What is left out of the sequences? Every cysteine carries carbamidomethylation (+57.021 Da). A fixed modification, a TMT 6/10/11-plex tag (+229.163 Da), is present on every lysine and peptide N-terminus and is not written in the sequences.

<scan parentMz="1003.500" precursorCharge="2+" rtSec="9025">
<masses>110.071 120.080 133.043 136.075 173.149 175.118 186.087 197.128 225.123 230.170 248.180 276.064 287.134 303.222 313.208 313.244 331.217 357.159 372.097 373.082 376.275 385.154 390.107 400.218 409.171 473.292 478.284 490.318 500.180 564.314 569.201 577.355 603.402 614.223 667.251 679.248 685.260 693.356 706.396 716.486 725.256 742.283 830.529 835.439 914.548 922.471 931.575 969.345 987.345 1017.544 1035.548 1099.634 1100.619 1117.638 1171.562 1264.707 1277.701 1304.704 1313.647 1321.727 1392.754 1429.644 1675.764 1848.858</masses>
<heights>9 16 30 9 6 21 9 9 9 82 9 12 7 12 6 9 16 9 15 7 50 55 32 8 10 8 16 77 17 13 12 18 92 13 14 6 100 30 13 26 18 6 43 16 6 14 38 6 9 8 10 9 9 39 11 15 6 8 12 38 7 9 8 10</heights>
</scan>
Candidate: TFVEESIYDEFLER (confident, 99%)
PTMs: only the fixed ones; Elemental formula: C89[13C]4H137N18[15N]O30; Bond coverage: 10 of 13; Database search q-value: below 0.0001; From protein: Aldehyde dehydrogenase domain-containing protein (ALDH1B1, A0ABI7WQ65); Residues: 327-340; Organism: Felis catus; Precursor neutral mass: 2004.985 Da; Residues whose order the peaks leave open: Y8-D9, F11-E13
Matched peaks: immonium F = 120.080; immonium Y = 136.075; y1 = 175.118; cleaved tag = 230.170; y2-17 = 287.134; a1 = 303.222; b1 = 331.217; y3-17 = 400.218; b2 = 478.284; y4 = 564.314; b3 = 577.355; y5 = 693.356; b4 = 706.396; b5 = 835.439; b6 = 922.471; b7-18 = 1017.544; b7 = 1035.548; y9 = 1171.562; b9 = 1313.647; y11 = 1429.644

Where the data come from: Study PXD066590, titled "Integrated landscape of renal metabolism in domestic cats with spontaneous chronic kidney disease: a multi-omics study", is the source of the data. The biological source of the sample is Felis catus. Sample conditions: material: kidney cortex. Protease for the digest: trypsin. These spectra were measured on Orbitrap Fusion Lumos.